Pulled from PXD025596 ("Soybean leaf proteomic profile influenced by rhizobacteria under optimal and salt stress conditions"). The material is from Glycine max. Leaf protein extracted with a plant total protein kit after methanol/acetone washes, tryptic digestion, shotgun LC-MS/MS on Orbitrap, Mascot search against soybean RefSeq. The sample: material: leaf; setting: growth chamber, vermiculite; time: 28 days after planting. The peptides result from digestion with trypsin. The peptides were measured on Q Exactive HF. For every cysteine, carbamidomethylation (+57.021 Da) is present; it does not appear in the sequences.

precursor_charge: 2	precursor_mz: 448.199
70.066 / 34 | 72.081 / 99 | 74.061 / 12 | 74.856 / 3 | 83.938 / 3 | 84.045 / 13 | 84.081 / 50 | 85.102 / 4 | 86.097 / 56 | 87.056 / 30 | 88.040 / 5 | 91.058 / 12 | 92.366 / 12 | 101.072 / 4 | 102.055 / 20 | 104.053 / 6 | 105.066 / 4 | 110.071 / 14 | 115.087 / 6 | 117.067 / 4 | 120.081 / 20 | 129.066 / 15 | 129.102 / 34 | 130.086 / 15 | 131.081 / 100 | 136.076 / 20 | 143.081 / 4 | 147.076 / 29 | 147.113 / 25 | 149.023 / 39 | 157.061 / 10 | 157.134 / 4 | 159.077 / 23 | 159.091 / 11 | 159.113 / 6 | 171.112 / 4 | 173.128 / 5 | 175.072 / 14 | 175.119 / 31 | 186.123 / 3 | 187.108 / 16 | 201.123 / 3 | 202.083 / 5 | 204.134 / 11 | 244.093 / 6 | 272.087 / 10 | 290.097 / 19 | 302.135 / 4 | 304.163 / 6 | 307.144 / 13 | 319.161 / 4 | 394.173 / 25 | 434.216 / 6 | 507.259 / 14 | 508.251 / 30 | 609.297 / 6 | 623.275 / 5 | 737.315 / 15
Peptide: SANDGFER - secure, 98%
Modified residues: none
Chemical formula: C36H54N12O15
Cleavages seen: 5 of 7
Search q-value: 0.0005
Order taken from the database: S1-A2, G5-F6
Explained peaks:
70.066 / 34 ? | 72.081 / 99 ? | 74.061 / 12 ? | 74.856 / 3 ? | 83.938 / 3 ? | 84.045 / 13 imm E-H2O | 84.081 / 50 ? | 85.102 / 4 ? | 86.097 / 56 ? | 87.056 / 30 imm N | 88.040 / 5 imm D | 91.058 / 12 ? | 92.366 / 12 ? | 101.072 / 4 ? | 102.055 / 20 imm E | 104.053 / 6 ? | 105.066 / 4 ? | 110.071 / 14 ? | 115.087 / 6 ? | 117.067 / 4 ? | 120.081 / 20 imm F | 129.066 / 15 ? | 129.102 / 34 ? | 130.086 / 15 ? | 131.081 / 100 a_2 | 136.076 / 20 ? | 143.081 / 4 ? | 147.076 / 29 ? | 147.113 / 25 ? | 149.023 / 39 ? | 157.061 / 10 ? | 157.134 / 4 ? | 159.077 / 23 b_2 | 159.091 / 11 ? | 159.113 / 6 ? | 171.112 / 4 ? | 173.128 / 5 ? | 175.072 / 14 ? | 175.119 / 31 y_1 | 186.123 / 3 ? | 187.108 / 16 ? | 201.123 / 3 ? | 202.083 / 5 ? | 204.134 / 11 ? | 244.093 / 6 ? | 272.087 / 10 ? | 290.097 / 19 ? | 302.135 / 4 ? | 304.163 / 6 y_2 | 307.144 / 13 ? | 319.161 / 4 ? | 394.173 / 25 ? | 434.216 / 6 ? | 507.259 / 14 ? | 508.251 / 30 y_4 | 609.297 / 6 ? | 623.275 / 5 y_5 | 737.315 / 15 y_6